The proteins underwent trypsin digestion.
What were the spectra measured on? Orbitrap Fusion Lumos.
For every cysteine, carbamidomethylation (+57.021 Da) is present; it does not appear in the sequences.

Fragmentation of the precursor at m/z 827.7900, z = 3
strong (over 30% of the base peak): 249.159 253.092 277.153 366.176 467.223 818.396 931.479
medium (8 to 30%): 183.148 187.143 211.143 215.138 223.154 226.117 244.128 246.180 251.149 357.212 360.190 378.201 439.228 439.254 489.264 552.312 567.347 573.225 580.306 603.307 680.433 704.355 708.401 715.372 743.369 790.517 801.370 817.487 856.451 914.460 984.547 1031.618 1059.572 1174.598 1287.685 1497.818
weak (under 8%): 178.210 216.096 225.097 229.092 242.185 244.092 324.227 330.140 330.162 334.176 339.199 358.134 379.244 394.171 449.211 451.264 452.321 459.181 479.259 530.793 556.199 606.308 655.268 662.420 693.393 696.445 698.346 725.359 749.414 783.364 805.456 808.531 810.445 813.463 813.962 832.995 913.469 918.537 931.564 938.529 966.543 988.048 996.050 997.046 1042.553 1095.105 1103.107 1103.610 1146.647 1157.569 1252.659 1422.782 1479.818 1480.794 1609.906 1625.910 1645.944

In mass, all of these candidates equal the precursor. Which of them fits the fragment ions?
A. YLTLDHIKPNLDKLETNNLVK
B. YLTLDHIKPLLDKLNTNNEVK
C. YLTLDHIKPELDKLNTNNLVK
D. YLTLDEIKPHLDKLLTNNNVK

Best fit: B
Ion matches (b and y): 14 for A, 24 for B, 14 for C and 8 for D.

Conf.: high, 99%
Ions assigned: {"183.148": "PL-CO internal", "187.143": "LT-CO internal", "211.143": "PL internal", "215.138": "LT internal", "216.096": "NT internal", "223.154": "HI-CO internal", "225.097": "DH-CO internal", "229.092": "NN internal", "242.185": "IK internal", "244.092": "NE internal", "244.128": "DK internal", "246.180": "y2", "249.159": "a2", "251.149": "HI internal", "253.092": "DH internal", "277.153": "b2", "324.227": "PLL internal", "330.140": "NTN internal", "330.162": "TLD internal", "357.212": "y3-H2O", "358.134": "NNE internal", "360.190": "b3-H2O", "366.176": "LDH internal", "378.201": "b3", "379.244": "HIK internal", "439.254": "PLLD internal", "452.321": "IKPL internal", "459.181": "TNNE internal", "467.223": "TLDH internal", "479.259": "LDHI internal", "489.264": "y4", "567.347": "PLLDK internal", "603.307": "y5", "606.308": "b5", "680.433": "PLLDKL internal", "704.355": "y6", "715.372": "a6", "725.359": "b6-H2O", "743.369": "b6", "749.414": "y13++", "801.370": "y7-NH3", "813.463": "y14++", "813.962": "y14++ M+1", "818.396": "y7", "856.451": "b7", "913.469": "y8-H2O", "914.460": "y8-NH3", "931.479": "y8", "938.529": "y16++", "966.543": "b8-H2O", "984.547": "b8", "988.048": "b17-H2O++", "996.050": "y17++", "997.046": "b17++", "1042.553": "y9-NH3", "1059.572": "y9", "1103.107": "y19++", "1103.610": "y19++ M+1", "1157.569": "y10-NH3", "1174.598": "y10", "1287.685": "y11", "1422.782": "b12", "1479.818": "y13-H2O", "1480.794": "y13-NH3", "1497.818": "y13", "1625.910": "y14"}